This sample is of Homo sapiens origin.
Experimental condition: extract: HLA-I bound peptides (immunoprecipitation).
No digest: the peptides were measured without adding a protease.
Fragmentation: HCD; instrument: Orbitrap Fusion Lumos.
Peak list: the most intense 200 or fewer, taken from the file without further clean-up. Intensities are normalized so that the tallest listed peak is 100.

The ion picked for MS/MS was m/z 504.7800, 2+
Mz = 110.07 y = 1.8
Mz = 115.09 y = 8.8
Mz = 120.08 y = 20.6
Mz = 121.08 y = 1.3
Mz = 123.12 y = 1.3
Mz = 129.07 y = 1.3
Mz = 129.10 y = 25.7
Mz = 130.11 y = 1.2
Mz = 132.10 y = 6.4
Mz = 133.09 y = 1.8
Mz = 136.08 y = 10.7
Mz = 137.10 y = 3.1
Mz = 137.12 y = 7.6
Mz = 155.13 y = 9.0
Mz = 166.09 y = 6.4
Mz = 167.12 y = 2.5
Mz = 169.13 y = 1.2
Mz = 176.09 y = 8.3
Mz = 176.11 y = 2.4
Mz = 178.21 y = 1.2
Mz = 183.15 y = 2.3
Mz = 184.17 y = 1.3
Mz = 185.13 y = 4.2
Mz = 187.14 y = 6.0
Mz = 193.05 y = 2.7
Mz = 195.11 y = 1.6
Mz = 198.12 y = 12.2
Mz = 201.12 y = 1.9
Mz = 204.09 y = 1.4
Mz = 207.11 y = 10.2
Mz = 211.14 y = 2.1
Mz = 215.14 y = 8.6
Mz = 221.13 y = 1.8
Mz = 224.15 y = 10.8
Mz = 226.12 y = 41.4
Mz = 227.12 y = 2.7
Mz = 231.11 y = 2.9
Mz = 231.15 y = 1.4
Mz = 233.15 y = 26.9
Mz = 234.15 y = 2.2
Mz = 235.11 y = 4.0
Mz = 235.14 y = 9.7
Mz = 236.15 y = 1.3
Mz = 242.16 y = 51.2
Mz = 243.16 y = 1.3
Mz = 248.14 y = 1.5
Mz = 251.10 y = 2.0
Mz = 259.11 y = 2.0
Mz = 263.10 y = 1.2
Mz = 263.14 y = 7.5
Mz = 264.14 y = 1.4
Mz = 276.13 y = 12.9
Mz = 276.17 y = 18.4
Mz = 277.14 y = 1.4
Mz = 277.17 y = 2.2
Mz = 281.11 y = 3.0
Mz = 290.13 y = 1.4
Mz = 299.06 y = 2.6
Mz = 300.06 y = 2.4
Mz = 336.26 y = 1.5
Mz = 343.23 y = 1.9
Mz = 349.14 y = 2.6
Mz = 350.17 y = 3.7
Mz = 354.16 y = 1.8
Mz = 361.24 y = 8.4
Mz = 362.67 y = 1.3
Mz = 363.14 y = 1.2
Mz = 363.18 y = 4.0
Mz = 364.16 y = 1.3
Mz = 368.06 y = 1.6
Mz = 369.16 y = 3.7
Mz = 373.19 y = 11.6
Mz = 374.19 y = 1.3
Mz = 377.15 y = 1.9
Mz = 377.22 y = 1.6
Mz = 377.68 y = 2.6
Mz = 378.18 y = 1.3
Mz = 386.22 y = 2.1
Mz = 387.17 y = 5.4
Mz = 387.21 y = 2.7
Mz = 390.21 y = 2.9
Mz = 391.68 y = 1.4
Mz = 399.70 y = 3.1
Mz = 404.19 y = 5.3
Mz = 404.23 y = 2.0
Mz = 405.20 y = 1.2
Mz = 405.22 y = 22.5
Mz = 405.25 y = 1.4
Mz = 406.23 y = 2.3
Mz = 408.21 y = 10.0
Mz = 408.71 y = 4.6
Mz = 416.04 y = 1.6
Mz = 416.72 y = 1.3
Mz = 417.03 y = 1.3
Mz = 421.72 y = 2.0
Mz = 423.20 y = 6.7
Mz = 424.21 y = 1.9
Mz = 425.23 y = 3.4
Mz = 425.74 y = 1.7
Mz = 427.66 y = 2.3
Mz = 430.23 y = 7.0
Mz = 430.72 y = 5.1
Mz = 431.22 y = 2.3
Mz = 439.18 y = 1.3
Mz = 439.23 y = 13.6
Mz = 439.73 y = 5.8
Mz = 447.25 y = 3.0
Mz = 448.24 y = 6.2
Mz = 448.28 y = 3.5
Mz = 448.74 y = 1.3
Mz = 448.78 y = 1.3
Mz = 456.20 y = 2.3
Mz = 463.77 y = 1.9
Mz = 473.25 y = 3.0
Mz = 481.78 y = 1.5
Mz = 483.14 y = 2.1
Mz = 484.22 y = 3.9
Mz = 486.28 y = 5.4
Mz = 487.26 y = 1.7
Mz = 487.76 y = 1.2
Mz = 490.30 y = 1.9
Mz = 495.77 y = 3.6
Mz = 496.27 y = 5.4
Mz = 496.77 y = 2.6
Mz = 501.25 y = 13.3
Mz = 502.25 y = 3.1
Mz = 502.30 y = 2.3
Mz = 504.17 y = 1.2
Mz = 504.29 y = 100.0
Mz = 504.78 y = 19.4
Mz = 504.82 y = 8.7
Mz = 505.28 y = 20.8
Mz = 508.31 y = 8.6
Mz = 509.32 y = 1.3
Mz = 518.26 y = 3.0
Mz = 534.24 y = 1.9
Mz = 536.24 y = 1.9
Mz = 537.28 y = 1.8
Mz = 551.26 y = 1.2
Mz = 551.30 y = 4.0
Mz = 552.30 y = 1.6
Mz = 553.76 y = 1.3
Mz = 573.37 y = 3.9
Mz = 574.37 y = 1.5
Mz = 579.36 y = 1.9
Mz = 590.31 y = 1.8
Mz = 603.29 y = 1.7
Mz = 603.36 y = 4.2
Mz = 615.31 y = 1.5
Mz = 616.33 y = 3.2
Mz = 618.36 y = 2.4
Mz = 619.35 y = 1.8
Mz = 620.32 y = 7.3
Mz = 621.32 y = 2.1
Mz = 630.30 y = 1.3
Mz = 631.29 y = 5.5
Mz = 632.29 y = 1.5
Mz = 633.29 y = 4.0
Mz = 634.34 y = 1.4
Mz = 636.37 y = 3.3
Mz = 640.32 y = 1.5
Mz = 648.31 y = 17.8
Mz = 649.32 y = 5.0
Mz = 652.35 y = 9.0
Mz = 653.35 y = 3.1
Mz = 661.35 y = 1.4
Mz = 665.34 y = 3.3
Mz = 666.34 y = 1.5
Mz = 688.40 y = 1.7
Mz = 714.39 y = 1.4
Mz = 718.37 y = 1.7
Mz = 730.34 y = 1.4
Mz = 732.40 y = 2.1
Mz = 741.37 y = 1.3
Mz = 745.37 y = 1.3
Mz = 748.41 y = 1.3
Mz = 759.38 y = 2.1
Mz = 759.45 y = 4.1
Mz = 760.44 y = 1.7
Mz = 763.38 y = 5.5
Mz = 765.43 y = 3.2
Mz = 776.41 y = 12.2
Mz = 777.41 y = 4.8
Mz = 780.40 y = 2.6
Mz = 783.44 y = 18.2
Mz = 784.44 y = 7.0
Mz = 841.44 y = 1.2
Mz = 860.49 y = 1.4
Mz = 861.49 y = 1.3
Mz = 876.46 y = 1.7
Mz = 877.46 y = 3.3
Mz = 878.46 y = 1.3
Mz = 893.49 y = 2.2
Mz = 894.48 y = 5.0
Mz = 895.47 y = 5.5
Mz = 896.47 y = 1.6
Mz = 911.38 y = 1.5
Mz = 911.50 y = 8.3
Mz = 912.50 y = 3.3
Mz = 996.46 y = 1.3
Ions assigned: y1 = 132.10; y2 = 233.15; y3 = 361.24; y4 = 508.31; y5 = 636.37; y6 = 783.44; y7 = 911.50; b2 = 226.12; b3 = 373.19; b4 = 501.25; b5 = 648.31; b6 = 776.41; b7 = 877.46; b7^2 = 439.23; y2-H2O = 215.14; y3-H2O = 343.23; y4-H2O = 490.30; y5-H2O = 618.36; y5-NH3 = 619.35; y6-H2O = 765.43; y7-H2O = 893.49; y7-NH3 = 894.48; y7-H2O^2 = 447.25; b4-NH3 = 484.22; b5-H2O = 630.30; b5-NH3 = 631.29; b6-NH3 = 759.38; b7-H2O^2 = 430.23; b7-NH3^2 = 430.72; a2 = 198.12; a4 = 473.25; a5 = 620.32; parent-H2O^2 = 495.77; parent-NH3^2 = 496.27; parent^2 = 504.78; internal QF-CO = 248.14; internal QF = 276.13; internal FK = 276.17; internal FKT = 377.22; internal QFQ = 404.19; internal QFK = 404.23; internal FQF = 423.20; internal QFQF = 551.26; internal FQFK = 551.30; immonium F = 120.08; immonium F M+1 = 121.08; b2 M+1 = 227.12; y2 M+1 = 234.15; internal QF M+1 = 277.14; internal FK M+1 = 277.17; b3 M+1 = 374.19; internal QFQ M+1 = 405.20; internal FQF M+1 = 424.21; b7-NH3^2 M+1 = 431.22; b7^2 M+1 = 439.73; parent-NH3^2 M+1 = 496.77; b4 M+1 = 502.25; parent^2 M+1 = 505.28; y4 M+1 = 509.32; internal FQFK M+1 = 552.30; a5 M+1 = 621.32; b5-NH3 M+1 = 632.29; b5 M+1 = 649.32; b6 M+1 = 777.41; y6 M+1 = 784.44; y7 M+1 = 912.50
Peptide: PQFQFKTI, 99%
Formula: C49H73N11O12
Monoisotopic mass: 1007.5440 Da
Mass error: +1.4 ppm
Explained intensity: 44%
Cleavages seen: 7 of 7
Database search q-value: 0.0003
From protein: BCAS3 microtubule associated cell migration factor (BCAS3, Q9H6U6)
Protein's organism: Homo sapiens
Precursor neutral mass: 1007.545 Da